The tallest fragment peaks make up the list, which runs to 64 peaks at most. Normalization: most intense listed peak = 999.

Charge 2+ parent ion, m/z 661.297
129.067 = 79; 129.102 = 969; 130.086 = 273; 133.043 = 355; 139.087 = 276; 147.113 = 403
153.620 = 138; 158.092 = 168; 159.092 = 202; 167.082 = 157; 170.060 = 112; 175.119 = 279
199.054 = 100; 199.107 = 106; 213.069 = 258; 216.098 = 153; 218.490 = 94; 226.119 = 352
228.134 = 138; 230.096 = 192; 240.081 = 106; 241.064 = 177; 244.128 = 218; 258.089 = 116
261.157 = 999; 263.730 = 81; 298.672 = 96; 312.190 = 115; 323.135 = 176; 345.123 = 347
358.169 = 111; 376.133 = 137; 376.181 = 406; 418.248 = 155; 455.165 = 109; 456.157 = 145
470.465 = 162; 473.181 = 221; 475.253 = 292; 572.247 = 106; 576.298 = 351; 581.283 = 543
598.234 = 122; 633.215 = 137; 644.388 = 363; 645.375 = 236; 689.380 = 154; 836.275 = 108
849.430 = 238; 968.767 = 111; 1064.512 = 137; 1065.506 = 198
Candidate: C[Carbamidomethyl]PSQC[Carbamidomethyl]ITVDNK
Confidence in the match: 99%
Monoisotopic mass: 1320.5802 Da; Matched intensity: 59%; Bonds covered: 10 of 10; Residues the ladder does not order: none
Assigned peaks:
y1+ +K	147.113
y2+ +N	261.157
y3+ +D	376.181
y4+ +V	475.253
y5+ +T	576.298
y6+ +I	689.380
y7+ +C[Carbamidomethyl]	849.430
y9+ +SQ	1064.512
y10++ +P	581.283
b2+ +C[Carbamidomethyl]P	258.089
b3+ +S	345.123
b4+ +Q	473.181
b5+ +C[Carbamidomethyl]	633.215
y1-H2O+	129.102
y1-NH3+	130.086
y2-NH3+	244.128
y3-H2O+	358.169
b2-H2O+	240.081
b4-H2O+	455.165
b4-NH3+	456.157
a1+	133.043
a2+	230.096
int. SQ	216.098

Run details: The sample was digested using trypsin. The measurements used Q Exactive as the mass spectrometer and HCD for fragmentation.